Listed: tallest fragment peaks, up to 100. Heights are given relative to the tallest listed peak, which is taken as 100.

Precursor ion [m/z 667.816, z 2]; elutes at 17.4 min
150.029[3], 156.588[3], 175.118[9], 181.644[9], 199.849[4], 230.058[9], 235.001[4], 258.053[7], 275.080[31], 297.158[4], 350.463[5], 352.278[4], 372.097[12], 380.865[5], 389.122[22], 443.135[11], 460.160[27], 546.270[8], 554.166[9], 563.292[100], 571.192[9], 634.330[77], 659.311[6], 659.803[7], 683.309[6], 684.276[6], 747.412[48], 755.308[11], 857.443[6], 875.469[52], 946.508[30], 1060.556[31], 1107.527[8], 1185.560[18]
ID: C[Carbamidomethyl]NNAQLAPYQR, almost certain, 99%
Formula: C55H87N19O18S
Calculated monoisotopic mass: 1333.6197 Da
Matched intensity: 81%
Bond coverage: 7 of 10
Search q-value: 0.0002
Protein: Carboxypeptidase Y (PRC1, P00729)
Neutral mass: 1333.617 Da
Residues whose order the peaks leave open: C1-N2, P8-Q10
What each peak is: 175.118 y1, 258.053 b2-17, 275.080 b2, 372.097 b3-17, 389.122 b3, 443.135 b4-17, 460.160 b4, 546.270 y4-17, 563.292 y4, 571.192 b5-17, 634.330 y5, 684.276 b6-17, 747.412 y6, 755.308 b7-17, 875.469 y7, 946.508 y8, 1060.556 y9

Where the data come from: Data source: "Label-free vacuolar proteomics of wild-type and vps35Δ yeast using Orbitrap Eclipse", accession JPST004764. In terms of species, the sample is from Saccharomyces cerevisiae. Recorded for this sample: strain: BY4741; material: isolated vacuoles; genotype: wild type; time: stationary phase. Digested with trypsin. MS2 spectra: HCD, acquired on Orbitrap Eclipse.